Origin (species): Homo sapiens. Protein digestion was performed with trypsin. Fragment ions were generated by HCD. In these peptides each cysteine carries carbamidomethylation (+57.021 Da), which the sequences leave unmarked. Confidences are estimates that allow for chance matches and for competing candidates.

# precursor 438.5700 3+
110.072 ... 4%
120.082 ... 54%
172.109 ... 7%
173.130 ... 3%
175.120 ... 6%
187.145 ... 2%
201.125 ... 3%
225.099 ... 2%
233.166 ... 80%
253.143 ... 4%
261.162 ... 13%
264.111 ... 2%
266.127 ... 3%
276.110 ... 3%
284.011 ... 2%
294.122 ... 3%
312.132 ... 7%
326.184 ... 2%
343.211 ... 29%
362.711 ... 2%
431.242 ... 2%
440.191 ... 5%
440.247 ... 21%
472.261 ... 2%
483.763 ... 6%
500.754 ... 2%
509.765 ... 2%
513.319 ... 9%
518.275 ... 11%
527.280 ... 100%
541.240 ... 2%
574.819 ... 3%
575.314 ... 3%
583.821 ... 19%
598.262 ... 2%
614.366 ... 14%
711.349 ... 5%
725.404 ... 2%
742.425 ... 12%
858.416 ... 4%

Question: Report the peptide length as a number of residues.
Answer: The peptide is 12 residues long.

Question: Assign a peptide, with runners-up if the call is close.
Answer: FISSHQTGIPAR [0.90]

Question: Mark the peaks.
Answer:
110.072 → imm(H)
120.082 → imm(F)
172.109 → y3²⁺
173.130 → int(IS-CO)
175.120 → y1
201.125 → int(IS)
225.099 → int(SH)
233.166 → a2
261.162 → b2
266.127 → int(HQ)
294.122 → int(SSH-H2O)
312.132 → int(SSH)
326.184 → y3-NH3
343.211 → y3
362.711 → y7-H2O²⁺
431.242 → y8-H2O²⁺
440.191 → int(SSHQ)
440.247 → y8²⁺
483.763 → y9²⁺
513.319 → y5
518.275 → y10-H2O²⁺
527.280 → y10²⁺
574.819 → y11-H2O²⁺
575.314 → y11-NH3²⁺
583.821 → y11²⁺
614.366 → y6
725.404 → y7-NH3
742.425 → y7
858.416 → b8